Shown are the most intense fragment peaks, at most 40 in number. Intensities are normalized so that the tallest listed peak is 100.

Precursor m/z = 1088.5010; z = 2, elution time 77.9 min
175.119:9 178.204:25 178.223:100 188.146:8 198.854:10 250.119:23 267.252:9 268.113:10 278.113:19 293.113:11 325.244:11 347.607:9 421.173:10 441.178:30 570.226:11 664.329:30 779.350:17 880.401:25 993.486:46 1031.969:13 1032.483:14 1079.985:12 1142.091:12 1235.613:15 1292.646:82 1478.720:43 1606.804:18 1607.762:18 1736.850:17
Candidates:
- NYYEQWGK(+114.04)LTDC(+57.02)VVMR, 99%
Formula: C95H142N26O29S2; Theoretical neutral mass: 2174.9877 Da; Intensity explained: 61%; Organism: Homo sapiens; Neutral mass: 2174.987 Da; Stretches of unproven order: N1-Y2, C12-M15
Fragment ions:
m/z 175.12: y1
m/z 664.33: y5
m/z 779.35: y6
m/z 880.40: y7
m/z 993.49: y8
m/z 1235.61: y9
m/z 1292.65: y10
m/z 1478.72: y11
m/z 1606.80: y12
m/z 278.11: b2
m/z 441.18: b3
m/z 570.23: b4
m/z 250.12: a2
m/z 1079.99: precursor-NH3(2+)
m/z 293.11: int YE
m/z 421.17: int YEQ

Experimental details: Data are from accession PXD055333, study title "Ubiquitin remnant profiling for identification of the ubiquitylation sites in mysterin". Sample: Homo sapiens. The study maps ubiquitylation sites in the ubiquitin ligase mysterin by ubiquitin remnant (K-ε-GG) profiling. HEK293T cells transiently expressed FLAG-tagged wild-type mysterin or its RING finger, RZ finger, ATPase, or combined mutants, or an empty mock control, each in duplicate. Sample details: strain: HEK293T; material: cells; genotype: mysterin wild type overexpression; extract: K-ε-GG ubiquitin remnant peptide enrichment. The peptides result from digestion with trypsin. Instrument used: Orbitrap Fusion Lumos. Fragmentation used: HCD.